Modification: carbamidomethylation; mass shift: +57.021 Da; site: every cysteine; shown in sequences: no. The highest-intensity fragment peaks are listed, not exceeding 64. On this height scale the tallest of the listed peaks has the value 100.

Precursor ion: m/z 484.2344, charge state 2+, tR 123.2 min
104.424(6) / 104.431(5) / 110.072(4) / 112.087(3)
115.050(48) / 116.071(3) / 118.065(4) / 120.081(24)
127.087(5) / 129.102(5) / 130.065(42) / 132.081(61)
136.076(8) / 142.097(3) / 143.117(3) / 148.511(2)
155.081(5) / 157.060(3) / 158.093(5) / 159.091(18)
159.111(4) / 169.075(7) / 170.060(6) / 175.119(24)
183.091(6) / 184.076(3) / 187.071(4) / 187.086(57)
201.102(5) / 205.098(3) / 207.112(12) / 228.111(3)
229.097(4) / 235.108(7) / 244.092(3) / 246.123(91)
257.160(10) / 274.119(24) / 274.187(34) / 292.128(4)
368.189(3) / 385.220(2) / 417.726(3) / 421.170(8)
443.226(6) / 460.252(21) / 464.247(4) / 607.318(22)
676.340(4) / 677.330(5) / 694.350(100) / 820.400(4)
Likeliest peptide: SWSFGEVR (99%)
Modified residues: none
Protein: DNA-directed RNA polymerase subunit beta' (rpoC, Q7WRD8)
Precursor neutral mass: 966.454 Da
What each peak is:
mz,ion
175.119,y_1
274.187,y_2
460.252,y_4
607.318,y_5
694.350,y_6
274.119,b_2
158.093,y_1-NH3
257.160,y_2-NH3
385.220,y_3-H2O
443.226,y_4-NH3
676.340,y_6-H2O
677.330,y_6-NH3
246.123,a_2
187.071,int(GE)
205.098,int(FG)
207.112,int(SF-CO)
235.108,int(SF)
292.128,int(SFG)
421.170,int(SFGE)
112.087,immonium R-NH3
120.081,immonium F
159.091,immonium W

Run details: Sample: Bordetella bronchiseptica. The proteins had been digested by trypsin. Spectra were acquired on Q Exactive.